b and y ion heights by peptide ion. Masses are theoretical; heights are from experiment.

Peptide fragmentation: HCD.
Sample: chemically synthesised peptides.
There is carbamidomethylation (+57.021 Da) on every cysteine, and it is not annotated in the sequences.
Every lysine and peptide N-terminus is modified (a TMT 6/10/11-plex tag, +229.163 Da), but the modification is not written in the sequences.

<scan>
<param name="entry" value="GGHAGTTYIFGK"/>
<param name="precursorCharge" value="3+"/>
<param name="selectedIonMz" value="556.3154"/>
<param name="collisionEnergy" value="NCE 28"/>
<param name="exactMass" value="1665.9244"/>
<mzs>241.140 276.658 290.686 305.169 355.693 376.276 406.217 433.297 481.272 487.748 544.290 552.309 580.366 609.331 617.825 646.335 693.450 710.378 811.426 856.513 957.561 974.489 1087.573</mzs>
<intensities>5 3 3 6 8 7 27 52 7 52 40 4 100 4 8 1 32 5 3 14 3 5 2</intensities>
<ion>"b3²⁺" "b4²⁺" "y3²⁺" "b5²⁺" "b6²⁺" "y1" "b7²⁺" "y2" "b3" "b8²⁺" "b9²⁺" "b4" "y3" "b5" "b10²⁺" "b11²⁺" "y4" "b6" "b7" "y5" "y6" "b8" "b9"</ion>
</scan>

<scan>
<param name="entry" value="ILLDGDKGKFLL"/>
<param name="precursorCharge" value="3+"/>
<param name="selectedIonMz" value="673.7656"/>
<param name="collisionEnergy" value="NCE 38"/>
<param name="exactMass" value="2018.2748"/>
<mzs>245.186 343.254 456.338 569.422 582.399 607.381 639.913 668.424 684.449 725.937 741.471 749.512 782.479 806.534 839.021 856.498</mzs>
<intensities>1 86 40 15 100 6 2 99 57 12 2 2 13 6 29 22</intensities>
<ion>"y2" "b1" "b2" "b3" "y6²⁺" "b7²⁺" "y7²⁺" "y8²⁺" "b4" "y9²⁺" "b5" "y4" "y10²⁺" "y5" "y11²⁺" "b6"</ion>
</scan>

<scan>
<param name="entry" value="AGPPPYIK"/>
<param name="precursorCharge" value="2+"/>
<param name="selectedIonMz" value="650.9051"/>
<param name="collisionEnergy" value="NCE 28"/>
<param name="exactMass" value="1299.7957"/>
<mzs>301.207 358.229 375.242 376.276 423.768 455.282 472.294 489.360 500.805 652.423 749.476 812.450 846.529 925.534 943.581 1000.603</mzs>
<intensities>89 100 5 66 23 29 43 16 6 6 25 15 46 22 49 51</intensities>
<ion>"b1" "b2" "y4²⁺" "y1" "y5²⁺" "b3" "y6²⁺" "y2" "y7²⁺" "y3" "y4" "b6" "y5" "b7" "y6" "y7"</ion>
</scan>

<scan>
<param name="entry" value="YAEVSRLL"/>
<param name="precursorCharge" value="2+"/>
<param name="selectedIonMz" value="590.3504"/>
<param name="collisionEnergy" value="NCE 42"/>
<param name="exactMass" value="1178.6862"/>
<mzs>132.102 245.186 358.719 393.234 394.237 464.271 468.261 488.319 524.803 587.388 593.313 692.382 716.430 779.414 787.467</mzs>
<intensities>15 16 4 33 13 30 42 4 5 32 100 47 12 23 42</intensities>
<ion>"y1" "y2" "y6²⁺" "b1" "y7²⁺" "b2" "b6²⁺" "y4" "b7²⁺" "y5" "b3" "b4" "y6" "b5" "y7"</ion>
</scan>

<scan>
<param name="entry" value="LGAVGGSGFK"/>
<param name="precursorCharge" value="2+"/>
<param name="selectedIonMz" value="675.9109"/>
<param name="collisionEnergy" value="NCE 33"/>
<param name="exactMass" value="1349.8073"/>
<mzs>343.254 376.276 400.276 471.313 523.344 570.381 580.366 627.403 667.398 684.424 724.419 771.456 781.441 828.478 880.509 951.546 975.546 1008.568</mzs>
<intensities>61 31 35 76 13 55 23 15 21 11 21 16 100 8 47 12 17 85</intensities>
<ion>"b1" "y1" "b2" "b3" "y2" "b4" "y3" "b5" "y4" "b6" "y5" "b7" "y6" "b8" "y7" "y8" "b9" "y9"</ion>
</scan>

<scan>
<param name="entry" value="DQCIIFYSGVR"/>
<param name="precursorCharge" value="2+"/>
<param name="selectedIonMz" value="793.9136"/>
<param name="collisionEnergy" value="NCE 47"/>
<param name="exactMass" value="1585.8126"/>
<mzs>175.119 274.187 331.209 345.197 418.241 473.256 581.304 633.286 728.373 746.370 841.457 859.455 954.541 1006.523 1114.571 1242.630</mzs>
<intensities>82 5 11 70 10 43 7 100 8 52 6 22 2 4 2 5</intensities>
<ion>"y1" "y2" "y3" "b1" "y4" "b2" "y5" "b3" "y6" "b4" "y7" "b5" "y8" "b6" "y9" "y10"</ion>
</scan>

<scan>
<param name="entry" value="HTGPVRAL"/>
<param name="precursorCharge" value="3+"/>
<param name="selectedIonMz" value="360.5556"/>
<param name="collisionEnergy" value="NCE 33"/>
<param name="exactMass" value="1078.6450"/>
<mzs>132.102 184.118 203.139 234.642 263.153 278.184 306.695 311.679 359.240 361.213 367.229 439.264 458.309 468.277 525.298 555.361 612.383 622.351 713.430</mzs>
<intensities>10 61 2 24 15 49 5 2 24 2 100 3 64 10 15 100 59 2 8</intensities>
<ion>"y1" "b1²⁺" "y2" "b2²⁺" "b3²⁺" "y5²⁺" "y6²⁺" "b4²⁺" "y3" "b5²⁺" "b1" "b6²⁺" "y4" "b2" "b3" "y5" "y6" "b4" "y7"</ion>
</scan>

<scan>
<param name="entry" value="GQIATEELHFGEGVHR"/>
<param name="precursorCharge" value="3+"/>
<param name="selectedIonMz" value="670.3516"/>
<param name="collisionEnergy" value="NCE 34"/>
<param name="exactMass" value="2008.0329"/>
<mzs>175.119 287.192 312.178 415.250 468.268 469.733 526.275 528.334 597.310 599.371 604.827 654.332 678.361 700.419 706.872 741.360 771.393 799.904 801.400 829.462 849.438 917.968 938.459 958.504 1051.543 1071.588 1180.586</mzs>
<intensities>33 4 7 14 24 48 9 22 9 28 31 79 8 17 3 3 5 7 100 29 7 4 41 73 6 56 4</intensities>
<ion>"y1" "b1" "y2" "b2" "y4" "y8²⁺" "y9²⁺" "b3" "y5" "b4" "b9²⁺" "y6" "b10²⁺" "b5" "b11²⁺" "y13²⁺" "b12²⁺" "b13²⁺" "y7" "b6" "b14²⁺" "b15²⁺" "y8" "b7" "y9" "b8" "y10"</ion>
</scan>

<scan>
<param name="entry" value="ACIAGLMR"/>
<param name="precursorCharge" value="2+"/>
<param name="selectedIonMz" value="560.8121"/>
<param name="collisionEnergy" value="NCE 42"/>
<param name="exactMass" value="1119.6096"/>
<mzs>175.119 301.207 306.159 461.238 476.265 547.302 574.322 645.359 660.386 702.381 815.465 820.417</mzs>
<intensities>100 25 8 48 8 14 34 29 10 96 25 14</intensities>
<ion>"y1" "b1" "y2" "b2" "y4" "y5" "b3" "b4" "y6" "b5" "b6" "y7"</ion>
</scan>

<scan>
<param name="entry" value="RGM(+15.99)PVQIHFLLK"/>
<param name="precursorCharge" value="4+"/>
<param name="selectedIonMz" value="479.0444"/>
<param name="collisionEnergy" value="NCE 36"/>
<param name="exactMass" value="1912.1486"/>
<mzs>222.150 295.668 376.276 386.271 388.888 393.728 437.911 457.758 475.606 489.360 514.300 564.361 582.829 602.444 656.363 662.421 749.512 786.449 886.571 914.508 1027.592</mzs>
<intensities>1 2 57 1 23 15 4 100 1 87 76 1 16 57 2 1 36 3 4 12 6</intensities>
<ion>"b2²⁺" "b3²⁺" "y1" "b1" "b8³⁺" "b5²⁺" "b9³⁺" "b6²⁺" "b10³⁺" "y2" "b7²⁺" "y7²⁺" "b8²⁺" "y3" "b9²⁺" "y9²⁺" "y4" "b5" "y5" "b6" "b7"</ion>
</scan>

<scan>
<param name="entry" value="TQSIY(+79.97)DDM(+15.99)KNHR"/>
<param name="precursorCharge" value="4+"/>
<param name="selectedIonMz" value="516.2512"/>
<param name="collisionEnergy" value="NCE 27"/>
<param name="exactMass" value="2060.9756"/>
<mzs>175.119 310.843 312.178 331.218 349.185 387.527 392.243 426.221 459.276 465.761 468.537 506.232 523.274 535.243 546.308 580.788 629.962 659.393 702.302 758.844 802.360 1017.449</mzs>
<intensities>5 7 2 3 5 3 2 1 21 5 13 14 8 12 52 19 2 12 100 12 6 2</intensities>
<ion>"y1" "y5³⁺" "y2" "b1" "y6³⁺" "y7³⁺" "y4²⁺" "y3" "b2" "y5²⁺" "y8³⁺" "y9³⁺" "y6²⁺" "y10³⁺" "b3" "y7²⁺" "b11³⁺" "b4" "y8²⁺" "y9²⁺" "y10²⁺" "b6"</ion>
</scan>